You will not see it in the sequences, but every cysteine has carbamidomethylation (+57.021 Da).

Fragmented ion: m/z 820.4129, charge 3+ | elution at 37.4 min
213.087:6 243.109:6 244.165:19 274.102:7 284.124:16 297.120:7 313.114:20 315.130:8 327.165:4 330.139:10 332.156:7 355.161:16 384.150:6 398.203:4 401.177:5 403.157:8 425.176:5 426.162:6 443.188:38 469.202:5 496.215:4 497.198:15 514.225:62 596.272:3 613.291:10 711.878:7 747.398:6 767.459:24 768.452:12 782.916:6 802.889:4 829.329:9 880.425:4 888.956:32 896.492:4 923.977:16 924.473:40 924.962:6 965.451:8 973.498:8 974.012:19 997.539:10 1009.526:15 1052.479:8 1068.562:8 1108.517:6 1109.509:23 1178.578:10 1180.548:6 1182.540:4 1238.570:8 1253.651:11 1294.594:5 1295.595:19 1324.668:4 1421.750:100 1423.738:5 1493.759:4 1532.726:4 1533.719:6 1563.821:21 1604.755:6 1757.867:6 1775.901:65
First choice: (ac)-ASNQAVAPDAAPAGQATEPGRNVPK
Reliability: firm
Mods: acetylation on the N-terminus; Formula: C103H167N33O37; Theoretical neutral mass: 2458.2201 Da; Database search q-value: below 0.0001; Protein's organism: Sordaria macrospora; Order taken from the database: A1-N3, P8-D9, P12-A13, G14-A16, P19-V23, P24-K25
What each peak is:
244.165 → y2
767.459 → y7
896.492 → y8
997.539 → y9
1253.651 → y12
1421.750 → y14
1563.821 → y16
1775.901 → y18
923.977 → y19²⁺
973.498 → y20²⁺
315.130 → b3
443.188 → b4
514.225 → b5
613.291 → b6
1757.867 → y18-H2O
297.120 → b3-H2O
425.176 → b4-H2O
426.162 → b4-NH3
496.215 → b5-H2O
497.198 → b5-NH3
596.272 → b6-NH3
213.087 → internal-PD
243.109 → internal-NQ
284.124 → internal-APD
330.139 → internal-SNQ
355.161 → internal-APDA
401.177 → internal-SNQA

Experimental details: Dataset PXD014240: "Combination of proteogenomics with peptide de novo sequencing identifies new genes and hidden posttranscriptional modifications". Species: Sordaria macrospora. Recorded for this sample: strain: R19027 (wild type); genotype: wild type; genome: PRJNA391581; material: mycelium; time: 7 days; medium: BMM liquid medium; method: trypsin digestion, pH 8. Digestion: trypsin.